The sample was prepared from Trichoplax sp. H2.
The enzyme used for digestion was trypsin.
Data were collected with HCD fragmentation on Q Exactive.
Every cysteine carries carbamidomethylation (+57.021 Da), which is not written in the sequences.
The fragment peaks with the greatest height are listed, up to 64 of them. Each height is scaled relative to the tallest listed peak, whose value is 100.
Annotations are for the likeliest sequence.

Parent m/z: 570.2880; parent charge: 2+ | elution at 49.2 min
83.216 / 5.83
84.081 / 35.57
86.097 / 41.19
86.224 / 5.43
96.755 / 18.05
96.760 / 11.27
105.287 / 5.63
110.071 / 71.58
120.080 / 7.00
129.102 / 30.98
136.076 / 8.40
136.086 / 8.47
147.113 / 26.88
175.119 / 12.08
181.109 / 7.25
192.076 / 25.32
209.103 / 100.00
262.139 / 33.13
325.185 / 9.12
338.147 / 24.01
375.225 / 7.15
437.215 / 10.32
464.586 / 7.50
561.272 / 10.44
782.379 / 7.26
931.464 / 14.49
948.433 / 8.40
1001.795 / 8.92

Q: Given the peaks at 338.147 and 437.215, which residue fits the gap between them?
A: The gap equals 99.068 and corresponds to valine (V), which has a residue mass of 99.068.

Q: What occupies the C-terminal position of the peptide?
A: It is lysine (K).

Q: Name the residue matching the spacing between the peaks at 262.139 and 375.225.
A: The peaks are 113.086 apart, matching leucine or isoleucine (L/I) with residue mass 113.084.

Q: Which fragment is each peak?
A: {"immonium K-NH3": 84.081, "immonium L/I": 86.097, "immonium H": 110.071, "y1-H2O": 129.102, "y1": 147.113, "a2": 181.109, "b2": 209.103, "y2": 262.139, "b3": 338.147, "y3": 375.225, "b4": 437.215, "precursor-H2O 2+": 561.272, "y9": 931.464}

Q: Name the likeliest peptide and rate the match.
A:
1. AHEVAADAIDK | confident